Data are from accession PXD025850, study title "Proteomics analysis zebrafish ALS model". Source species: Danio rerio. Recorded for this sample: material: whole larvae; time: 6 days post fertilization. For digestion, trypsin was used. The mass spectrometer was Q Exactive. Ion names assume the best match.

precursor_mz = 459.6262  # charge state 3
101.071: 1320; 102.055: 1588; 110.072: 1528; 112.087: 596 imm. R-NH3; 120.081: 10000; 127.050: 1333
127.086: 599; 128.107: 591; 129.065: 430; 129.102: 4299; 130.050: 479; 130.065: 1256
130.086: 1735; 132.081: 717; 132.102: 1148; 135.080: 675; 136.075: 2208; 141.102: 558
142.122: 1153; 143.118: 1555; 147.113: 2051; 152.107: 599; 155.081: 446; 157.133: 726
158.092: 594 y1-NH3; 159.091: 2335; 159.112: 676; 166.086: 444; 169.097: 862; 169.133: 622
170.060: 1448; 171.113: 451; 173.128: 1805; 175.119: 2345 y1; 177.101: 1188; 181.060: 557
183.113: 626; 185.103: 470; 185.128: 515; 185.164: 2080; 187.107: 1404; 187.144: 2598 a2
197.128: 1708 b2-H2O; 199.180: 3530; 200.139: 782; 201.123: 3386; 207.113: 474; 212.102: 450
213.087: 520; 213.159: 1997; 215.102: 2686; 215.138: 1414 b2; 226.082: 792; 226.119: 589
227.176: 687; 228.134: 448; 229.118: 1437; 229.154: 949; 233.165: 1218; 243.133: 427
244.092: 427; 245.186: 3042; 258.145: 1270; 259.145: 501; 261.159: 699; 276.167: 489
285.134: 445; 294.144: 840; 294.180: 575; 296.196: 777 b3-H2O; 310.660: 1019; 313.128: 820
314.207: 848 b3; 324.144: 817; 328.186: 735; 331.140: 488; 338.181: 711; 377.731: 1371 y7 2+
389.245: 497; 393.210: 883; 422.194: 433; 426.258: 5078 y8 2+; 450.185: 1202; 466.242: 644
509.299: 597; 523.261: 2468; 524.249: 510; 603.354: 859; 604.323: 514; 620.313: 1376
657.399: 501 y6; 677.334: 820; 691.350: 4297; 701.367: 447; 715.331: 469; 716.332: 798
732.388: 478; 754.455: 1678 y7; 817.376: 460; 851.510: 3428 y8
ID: LTVLVPPAKPVSR
Confidence: 0.99
Not ruled out: none found
PTMs: none; Elemental formula: C64H113N17O16; Calculated mass: 1375.8551 Da; Backbone bonds with an ion: 6 of 12; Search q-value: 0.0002; Source protein: F11 receptor, tandem duplicate 1 isoform X1 (f11r.1, A0AC58JHH1)